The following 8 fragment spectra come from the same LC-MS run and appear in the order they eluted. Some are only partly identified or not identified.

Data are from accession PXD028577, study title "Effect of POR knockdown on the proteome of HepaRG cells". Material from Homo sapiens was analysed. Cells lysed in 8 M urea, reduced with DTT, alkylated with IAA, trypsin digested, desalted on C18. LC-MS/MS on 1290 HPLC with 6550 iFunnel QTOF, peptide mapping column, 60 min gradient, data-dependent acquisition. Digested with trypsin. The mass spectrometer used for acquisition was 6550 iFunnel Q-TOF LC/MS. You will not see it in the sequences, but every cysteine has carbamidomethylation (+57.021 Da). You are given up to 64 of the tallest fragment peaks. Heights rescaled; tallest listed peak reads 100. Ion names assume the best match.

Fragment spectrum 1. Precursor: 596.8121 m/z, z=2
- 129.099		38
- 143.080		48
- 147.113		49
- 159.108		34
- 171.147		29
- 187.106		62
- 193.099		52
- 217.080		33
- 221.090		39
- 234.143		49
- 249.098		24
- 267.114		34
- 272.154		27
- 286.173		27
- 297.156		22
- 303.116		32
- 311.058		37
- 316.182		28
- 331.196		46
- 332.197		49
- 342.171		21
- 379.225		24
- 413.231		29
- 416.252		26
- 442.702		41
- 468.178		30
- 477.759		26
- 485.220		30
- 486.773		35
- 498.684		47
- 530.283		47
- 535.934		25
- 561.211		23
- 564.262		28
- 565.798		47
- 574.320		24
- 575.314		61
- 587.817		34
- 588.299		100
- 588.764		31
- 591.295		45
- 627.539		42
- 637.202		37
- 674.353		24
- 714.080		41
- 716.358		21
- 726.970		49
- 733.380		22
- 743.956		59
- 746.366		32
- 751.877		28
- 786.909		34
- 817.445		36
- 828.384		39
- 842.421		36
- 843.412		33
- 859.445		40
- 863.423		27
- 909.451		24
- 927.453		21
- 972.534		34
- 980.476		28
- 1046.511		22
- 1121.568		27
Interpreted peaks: [(147.113, "y1+"), (234.143, "y2+"), (331.196, "y3+"), (859.445, "y7+"), (972.534, "y8+"), (486.773, "y8++"), (221.090, "b2+"), (733.380, "b6+"), (1046.511, "b9+"), (842.421, "y7-NH3+"), (477.759, "y8-H2O++"), (716.358, "b6-NH3+"), (193.099, "a2+"), (587.817, "prec-H2O++"), (588.299, "prec-NH3++")]
Interpretation: GYLDK(carb)LEPSK (prob. 60%)
Precursor neutral mass: 1191.610 Da

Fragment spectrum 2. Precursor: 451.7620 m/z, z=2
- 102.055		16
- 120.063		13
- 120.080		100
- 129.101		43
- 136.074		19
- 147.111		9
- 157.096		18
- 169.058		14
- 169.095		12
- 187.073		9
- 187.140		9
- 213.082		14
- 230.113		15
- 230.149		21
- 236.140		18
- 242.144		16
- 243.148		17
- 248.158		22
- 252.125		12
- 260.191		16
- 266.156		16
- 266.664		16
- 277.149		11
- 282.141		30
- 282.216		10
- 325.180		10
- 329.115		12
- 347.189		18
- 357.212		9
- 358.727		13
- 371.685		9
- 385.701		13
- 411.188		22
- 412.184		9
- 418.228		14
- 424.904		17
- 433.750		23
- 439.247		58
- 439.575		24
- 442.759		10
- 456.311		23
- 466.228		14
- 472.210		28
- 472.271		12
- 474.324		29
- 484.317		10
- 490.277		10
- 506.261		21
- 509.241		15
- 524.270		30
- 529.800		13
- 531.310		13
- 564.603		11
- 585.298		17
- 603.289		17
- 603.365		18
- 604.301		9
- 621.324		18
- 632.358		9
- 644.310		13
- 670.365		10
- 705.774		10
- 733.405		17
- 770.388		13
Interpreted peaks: [(120.063, "y1+"), (248.158, "y2+"), (474.324, "y4+"), (603.365, "y5+"), (358.727, "y6++"), (187.073, "b2+"), (230.149, "y2-H2O+"), (456.311, "y4-H2O+"), (169.058, "b2-H2O+"), (282.141, "b3-H2O+"), (411.188, "b4-H2O+"), (524.270, "b5-H2O+"), (102.055, "a1+"), (442.759, "prec-H2O++")]
Interpretation: EGLELLKT (prob. 99%)
Modified residues: none
Elemental formula: C40H71N9O14
Matched intensity: 24%
Precursor neutral mass: 901.509 Da
Specificity: one end was not made by the enzyme
Residues whose order the peaks leave open: E1-G2

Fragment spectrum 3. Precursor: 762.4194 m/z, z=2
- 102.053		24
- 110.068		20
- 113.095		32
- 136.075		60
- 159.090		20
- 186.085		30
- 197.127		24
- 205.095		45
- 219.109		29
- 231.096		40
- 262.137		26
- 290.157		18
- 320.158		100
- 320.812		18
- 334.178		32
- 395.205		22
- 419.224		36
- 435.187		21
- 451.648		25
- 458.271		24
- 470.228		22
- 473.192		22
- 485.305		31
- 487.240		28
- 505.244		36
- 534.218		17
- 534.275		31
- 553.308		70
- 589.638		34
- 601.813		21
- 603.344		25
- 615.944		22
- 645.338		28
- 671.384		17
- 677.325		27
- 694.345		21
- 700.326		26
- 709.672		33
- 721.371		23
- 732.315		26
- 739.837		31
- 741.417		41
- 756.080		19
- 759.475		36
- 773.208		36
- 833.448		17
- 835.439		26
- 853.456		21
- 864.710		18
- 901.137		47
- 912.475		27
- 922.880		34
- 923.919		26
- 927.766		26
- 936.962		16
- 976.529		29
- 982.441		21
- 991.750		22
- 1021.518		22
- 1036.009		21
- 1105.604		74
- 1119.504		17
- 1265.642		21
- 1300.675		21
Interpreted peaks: [(485.305, "y4+"), (671.384, "y5+"), (1105.604, "y9+"), (553.308, "y9++"), (320.158, "b2+"), (419.224, "b3+"), (853.456, "b7+"), (835.439, "b7-H2O+"), (1021.518, "b8-H2O+"), (110.068, "imm. H"), (136.075, "imm. Y"), (159.090, "imm. W")]
Interpretation: (carb)-LYVPHSLWPQIK (prob. 25%)
Precursor neutral mass: 1522.824 Da

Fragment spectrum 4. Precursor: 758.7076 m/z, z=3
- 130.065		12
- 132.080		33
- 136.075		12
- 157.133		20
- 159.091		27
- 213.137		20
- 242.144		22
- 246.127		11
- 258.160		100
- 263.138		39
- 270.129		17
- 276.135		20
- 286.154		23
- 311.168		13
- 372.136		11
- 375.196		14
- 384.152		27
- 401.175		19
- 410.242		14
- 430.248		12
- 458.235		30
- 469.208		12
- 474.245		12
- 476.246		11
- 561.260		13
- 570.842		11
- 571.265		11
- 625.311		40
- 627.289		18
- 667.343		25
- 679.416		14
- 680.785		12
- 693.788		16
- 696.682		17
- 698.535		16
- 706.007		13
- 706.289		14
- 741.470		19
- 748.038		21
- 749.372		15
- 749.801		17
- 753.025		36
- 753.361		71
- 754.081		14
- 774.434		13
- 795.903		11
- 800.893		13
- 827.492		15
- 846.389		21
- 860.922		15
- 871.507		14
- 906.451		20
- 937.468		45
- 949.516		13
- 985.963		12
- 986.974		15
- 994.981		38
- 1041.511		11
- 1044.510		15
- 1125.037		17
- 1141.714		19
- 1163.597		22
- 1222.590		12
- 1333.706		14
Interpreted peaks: none
Interpretation: no confident match
Precursor neutral mass: 2273.101 Da

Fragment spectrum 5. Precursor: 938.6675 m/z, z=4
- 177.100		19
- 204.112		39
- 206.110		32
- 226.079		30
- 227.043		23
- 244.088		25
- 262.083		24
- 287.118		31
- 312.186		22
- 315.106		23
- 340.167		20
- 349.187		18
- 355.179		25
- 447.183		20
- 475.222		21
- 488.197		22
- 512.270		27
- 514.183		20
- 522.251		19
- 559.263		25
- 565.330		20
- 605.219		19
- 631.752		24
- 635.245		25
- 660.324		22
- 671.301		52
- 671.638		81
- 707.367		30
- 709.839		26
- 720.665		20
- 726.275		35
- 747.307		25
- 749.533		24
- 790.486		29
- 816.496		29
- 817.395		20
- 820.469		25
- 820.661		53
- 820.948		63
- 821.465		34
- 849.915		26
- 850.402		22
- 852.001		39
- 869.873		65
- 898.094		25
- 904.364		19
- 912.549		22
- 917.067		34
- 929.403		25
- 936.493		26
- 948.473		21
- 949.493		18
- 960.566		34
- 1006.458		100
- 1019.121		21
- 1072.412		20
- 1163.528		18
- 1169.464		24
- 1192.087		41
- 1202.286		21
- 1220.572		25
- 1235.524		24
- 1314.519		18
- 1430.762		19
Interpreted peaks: none
Interpretation: unassigned
Precursor neutral mass: 3750.641 Da

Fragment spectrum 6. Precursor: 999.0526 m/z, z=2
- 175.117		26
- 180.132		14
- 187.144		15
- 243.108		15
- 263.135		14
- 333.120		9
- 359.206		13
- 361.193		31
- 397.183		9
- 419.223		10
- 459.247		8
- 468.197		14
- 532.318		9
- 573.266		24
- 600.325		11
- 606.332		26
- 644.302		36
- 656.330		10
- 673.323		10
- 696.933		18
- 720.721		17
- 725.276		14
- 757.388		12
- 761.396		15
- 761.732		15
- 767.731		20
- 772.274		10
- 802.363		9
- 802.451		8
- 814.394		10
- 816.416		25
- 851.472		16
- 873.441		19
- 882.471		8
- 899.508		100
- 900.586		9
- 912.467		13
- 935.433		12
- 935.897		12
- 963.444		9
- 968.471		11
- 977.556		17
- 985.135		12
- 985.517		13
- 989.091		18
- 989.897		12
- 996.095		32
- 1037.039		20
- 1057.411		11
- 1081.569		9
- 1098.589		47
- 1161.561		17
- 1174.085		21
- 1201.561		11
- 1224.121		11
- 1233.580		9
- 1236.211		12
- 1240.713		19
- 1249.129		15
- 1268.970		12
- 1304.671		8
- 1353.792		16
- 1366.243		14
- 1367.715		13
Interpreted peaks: [(175.117, "y1+"), (361.193, "y2+"), (802.451, "y6+"), (899.508, "y7+"), (1240.713, "y10+"), (1353.792, "y11+"), (573.266, "b6+"), (644.302, "b7+"), (757.388, "b8+"), (985.517, "b10+"), (1098.589, "b11+"), (882.471, "y7-NH3+"), (968.471, "b10-NH3+"), (1081.569, "b11-NH3+")]
Interpretation: AMAIADALGK(carb)IPQTVLWR (prob. 35%)
Precursor neutral mass: 1996.091 Da

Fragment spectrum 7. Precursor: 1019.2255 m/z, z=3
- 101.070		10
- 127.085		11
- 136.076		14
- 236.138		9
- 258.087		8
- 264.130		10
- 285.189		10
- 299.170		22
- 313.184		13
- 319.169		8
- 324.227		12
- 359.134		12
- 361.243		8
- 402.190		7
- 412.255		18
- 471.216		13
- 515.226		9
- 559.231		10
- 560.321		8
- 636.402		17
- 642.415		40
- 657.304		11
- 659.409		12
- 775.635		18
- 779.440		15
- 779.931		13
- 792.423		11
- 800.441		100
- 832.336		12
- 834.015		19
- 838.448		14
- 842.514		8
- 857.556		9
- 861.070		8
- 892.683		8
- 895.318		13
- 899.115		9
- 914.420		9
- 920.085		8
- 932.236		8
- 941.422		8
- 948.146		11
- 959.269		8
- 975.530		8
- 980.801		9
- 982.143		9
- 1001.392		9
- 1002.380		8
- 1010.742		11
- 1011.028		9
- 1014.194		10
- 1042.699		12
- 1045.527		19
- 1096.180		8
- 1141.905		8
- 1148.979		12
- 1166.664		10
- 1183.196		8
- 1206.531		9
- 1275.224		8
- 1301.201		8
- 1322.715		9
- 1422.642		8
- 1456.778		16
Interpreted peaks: [(361.243, "y3+"), (642.415, "y6+"), (800.441, "y14++"), (1322.715, "y23++"), (313.184, "b4+"), (412.255, "b5+"), (1456.778, "b14+"), (285.189, "a4+"), (299.170, "int. IQG"), (324.227, "int. PLI"), (657.304, "int. PCEK(carb)V"), (101.070, "imm. Q"), (136.076, "imm. Y")]
Interpretation: AIGAVPLIQGEYMIPCEK(carb)VSTLPAITLK (prob. 30%)
Precursor neutral mass: 3054.655 Da

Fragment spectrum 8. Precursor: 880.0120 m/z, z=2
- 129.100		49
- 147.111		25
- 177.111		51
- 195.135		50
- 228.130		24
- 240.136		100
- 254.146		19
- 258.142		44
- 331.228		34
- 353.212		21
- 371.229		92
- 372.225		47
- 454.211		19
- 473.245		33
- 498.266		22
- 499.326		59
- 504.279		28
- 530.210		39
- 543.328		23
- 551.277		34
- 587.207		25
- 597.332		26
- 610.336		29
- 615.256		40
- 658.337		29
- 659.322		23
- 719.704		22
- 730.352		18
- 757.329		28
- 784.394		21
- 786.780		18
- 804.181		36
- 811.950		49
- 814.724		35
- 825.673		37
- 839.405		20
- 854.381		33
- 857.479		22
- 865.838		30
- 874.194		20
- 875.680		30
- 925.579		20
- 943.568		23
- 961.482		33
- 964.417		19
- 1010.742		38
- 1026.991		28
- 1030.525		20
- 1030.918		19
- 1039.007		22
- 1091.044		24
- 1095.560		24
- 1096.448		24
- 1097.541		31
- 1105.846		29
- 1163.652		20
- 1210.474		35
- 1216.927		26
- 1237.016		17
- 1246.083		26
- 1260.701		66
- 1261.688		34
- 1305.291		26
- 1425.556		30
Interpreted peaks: [(147.111, "y1+"), (331.228, "y3+"), (1163.652, "y11+"), (1260.701, "y12+"), (258.142, "b3+"), (371.229, "b4+"), (499.326, "b5+"), (857.479, "b9+"), (240.136, "b3-H2O+"), (353.212, "b4-H2O+")]
Interpretation: GSLLKPGGFLVIMDALK (prob. 80%)
Precursor neutral mass: 1758.009 Da